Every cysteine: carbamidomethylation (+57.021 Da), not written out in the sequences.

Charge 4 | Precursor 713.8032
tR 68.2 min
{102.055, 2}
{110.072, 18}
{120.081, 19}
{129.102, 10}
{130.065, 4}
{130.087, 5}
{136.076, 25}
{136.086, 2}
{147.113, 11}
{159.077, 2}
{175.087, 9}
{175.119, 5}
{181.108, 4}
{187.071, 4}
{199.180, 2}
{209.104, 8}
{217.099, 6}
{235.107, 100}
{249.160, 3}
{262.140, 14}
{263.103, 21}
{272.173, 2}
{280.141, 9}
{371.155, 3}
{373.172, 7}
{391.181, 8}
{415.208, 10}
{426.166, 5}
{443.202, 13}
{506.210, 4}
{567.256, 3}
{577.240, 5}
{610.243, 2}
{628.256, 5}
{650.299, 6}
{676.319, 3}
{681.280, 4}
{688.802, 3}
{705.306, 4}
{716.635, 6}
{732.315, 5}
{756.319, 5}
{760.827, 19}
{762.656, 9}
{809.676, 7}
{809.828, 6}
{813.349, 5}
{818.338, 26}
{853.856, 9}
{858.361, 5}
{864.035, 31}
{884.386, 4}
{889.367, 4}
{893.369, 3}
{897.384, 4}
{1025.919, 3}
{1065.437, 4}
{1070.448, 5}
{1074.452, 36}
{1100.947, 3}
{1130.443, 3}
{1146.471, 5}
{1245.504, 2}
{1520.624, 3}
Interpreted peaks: y1 +K = 147.113, y2 +D = 262.140, y3 +E = 391.181, y4 +D = 506.210, y5 +A = 577.240, y6 +V = 676.319, y10++ = 567.256, y12++ +NE = 688.802, y13++ +S = 732.315, y14 +G = 1520.624, y14++ = 760.827, y15++ +N[Deamidated] = 818.338, y16++ +A = 853.856, y20++ = 1025.919, y21++ +P = 1074.452, y21+++ = 716.635, y24+++ +AAH = 809.676, y25+++ +Y = 864.035, b2 +DF = 263.103, b3 +Y = 426.166, b6 +AAH = 705.306, b8 +PS = 889.367, b11 +ADA = 1146.471, y1-H2O = 129.102, y1-NH3 = 130.087, y3-H2O = 373.172, y11-NH3 = 1245.504, y15-NH3++ = 809.828, y21-H2O++ = 1065.437, a2 = 235.107, int SA = 159.077, int AH-CO = 181.108, int AD = 187.071, int AH = 209.104, int AAH = 280.141, int PSAD = 371.155, int YAAH = 443.202, Imm-E = 102.055, Imm-H = 110.072, Imm-F = 120.081, Imm-Y = 136.076
Best match: DFYAAHPSADAAN[Deamidated]GSNEDRGEVADEDK
Conf.: almost certain
Modified residues: deamidation on N13
Monoisotopic mass: 2851.1805 Da
Precursor mass error: +1.1 ppm
Backbone bonds with an ion: 17 of 26
Taxon: Homo sapiens
Precursor neutral mass: 2851.184 Da

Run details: The origin of the sample is Homo sapiens. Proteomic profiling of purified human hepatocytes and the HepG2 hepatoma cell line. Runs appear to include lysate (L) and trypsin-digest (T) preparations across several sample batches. Sample details: method: Q Exactive, LC-MS/MS. Digest: trypsin. Fragmentation: HCD.